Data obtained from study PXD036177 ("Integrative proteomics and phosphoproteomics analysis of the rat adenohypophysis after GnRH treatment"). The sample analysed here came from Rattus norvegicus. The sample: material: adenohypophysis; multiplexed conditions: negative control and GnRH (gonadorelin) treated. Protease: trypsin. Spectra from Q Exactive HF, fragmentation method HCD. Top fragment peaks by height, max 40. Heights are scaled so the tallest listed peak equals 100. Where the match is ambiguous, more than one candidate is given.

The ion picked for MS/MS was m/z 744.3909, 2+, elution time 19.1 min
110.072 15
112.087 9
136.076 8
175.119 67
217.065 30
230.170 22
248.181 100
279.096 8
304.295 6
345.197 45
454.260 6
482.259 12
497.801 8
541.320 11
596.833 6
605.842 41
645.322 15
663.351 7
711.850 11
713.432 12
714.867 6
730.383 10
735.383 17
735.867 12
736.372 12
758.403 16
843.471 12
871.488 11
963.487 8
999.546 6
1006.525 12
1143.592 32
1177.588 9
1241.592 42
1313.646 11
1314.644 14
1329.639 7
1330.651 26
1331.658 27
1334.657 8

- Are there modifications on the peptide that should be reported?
  Yes, the peptide has a TMT 6/10/11-plex tag on the N-terminus.

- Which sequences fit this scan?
  (tmt)-DHYILQQGER
Probability: 0.90

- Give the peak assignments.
  110.072: imm. H, 112.087: imm. R-NH3, 136.076: imm. Y, 175.119: y1, 230.170: tag ion, 345.197: b1, 454.260: a2, 482.259: b2, 645.322: b3, 730.383: y6, 735.383: p-H2O++, 758.403: b4, 843.471: y7, 871.488: b5, 999.546: b6, 1006.525: y8, 1143.592: y9

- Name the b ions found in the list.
  b1, b2, b3, b4, b5 and b6.

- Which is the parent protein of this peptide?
  Inositol polyphosphate-5-phosphatase F (Inpp5f, A0A8I5ZLP4), residues 8 to 17 (shared; other genes: 1).

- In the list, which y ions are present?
  y1, y6, y7, y8 and y9.